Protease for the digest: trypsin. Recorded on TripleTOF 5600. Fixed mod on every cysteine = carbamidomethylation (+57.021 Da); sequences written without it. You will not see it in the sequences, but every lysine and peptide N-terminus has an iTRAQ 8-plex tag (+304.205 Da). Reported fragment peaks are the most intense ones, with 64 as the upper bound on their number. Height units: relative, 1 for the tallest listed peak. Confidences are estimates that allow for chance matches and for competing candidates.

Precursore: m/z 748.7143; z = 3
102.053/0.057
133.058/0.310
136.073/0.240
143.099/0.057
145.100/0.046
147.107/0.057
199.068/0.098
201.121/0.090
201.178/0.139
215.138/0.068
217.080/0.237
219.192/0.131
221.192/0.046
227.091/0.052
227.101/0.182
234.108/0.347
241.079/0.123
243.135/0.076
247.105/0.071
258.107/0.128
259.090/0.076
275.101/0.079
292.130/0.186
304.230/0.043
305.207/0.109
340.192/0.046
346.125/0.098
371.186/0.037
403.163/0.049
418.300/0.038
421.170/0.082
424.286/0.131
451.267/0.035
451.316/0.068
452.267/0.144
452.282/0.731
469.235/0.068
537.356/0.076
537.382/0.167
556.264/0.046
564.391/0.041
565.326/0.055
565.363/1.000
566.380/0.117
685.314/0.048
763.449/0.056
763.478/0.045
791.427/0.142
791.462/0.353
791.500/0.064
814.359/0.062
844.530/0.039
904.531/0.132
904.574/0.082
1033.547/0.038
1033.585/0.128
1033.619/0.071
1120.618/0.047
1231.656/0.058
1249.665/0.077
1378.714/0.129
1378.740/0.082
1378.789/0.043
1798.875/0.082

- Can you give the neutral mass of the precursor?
  The m/z less the proton mass (1.00728), all multiplied by 3, is 2243.121 Da.

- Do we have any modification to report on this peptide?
  Modifications to report: none.

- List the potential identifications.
    FLPELESEEYQELVTN - high

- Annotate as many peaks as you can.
  133.058: y1 +N | 234.108: y2 +T | 452.282: b1 +F | 565.363: b2 +L | 791.462: b4 +PE | 904.531: b5 +L | 1033.585: b6 +E | 1120.618: b7 +S | 1249.665: b8 +E | 1378.714: b9 +E | 1798.875: b12 +YQE | 217.080: y2-NH3 | 1231.656: b8-H2O | 424.286: a1 | 215.138: EL-CO internal | 227.101: PE internal | 243.135: EL internal | 258.107: QE internal | 259.090: EE internal | 292.130: YQ internal | 346.125: ESE internal | 403.163: EYQ-H2O internal | 421.170: EYQ internal | 556.264: PELES internal | 136.073: imm(Y)

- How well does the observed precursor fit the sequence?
  Using the theoretical m/z of 748.7123, one obtains an error of +2.6 ppm.

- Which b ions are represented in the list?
  b1, b2, b4, b5, b6, b7, b8, b9 and b12.

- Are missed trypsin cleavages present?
  The peptide contains none.